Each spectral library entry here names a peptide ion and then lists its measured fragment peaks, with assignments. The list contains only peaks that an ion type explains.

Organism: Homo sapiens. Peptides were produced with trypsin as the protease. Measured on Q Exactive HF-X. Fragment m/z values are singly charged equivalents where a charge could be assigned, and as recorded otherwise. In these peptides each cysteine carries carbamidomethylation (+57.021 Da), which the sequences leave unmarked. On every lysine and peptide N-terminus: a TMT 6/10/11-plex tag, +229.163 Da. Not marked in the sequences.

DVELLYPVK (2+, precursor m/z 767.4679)
```
102.055   3.9% imm. E,
136.076   22.5% imm. Y,
169.134   5.0% internal PV-CO,
197.128   3.8% internal PV,
229.119   3.9% internal VE,
230.170   100.0% whole tag,
243.134   3.7% internal EL,
342.202   4.1% internal VEL,
345.197   44.4% b1,
376.276   75.4% y1,
416.271   18.4% a2,
444.266   16.9% b2,
475.344   17.2% y2,
545.313   10.1% a3,
572.398   88.7% y3,
573.308   57.8% b3,
658.398   11.4% a4,
686.394   55.8% b4,
735.461   29.0% y4,
771.482   7.0% a5,
799.478   50.0% b5,
848.545   4.0% y5,
962.543   9.3% b6
```
Match probability: 99%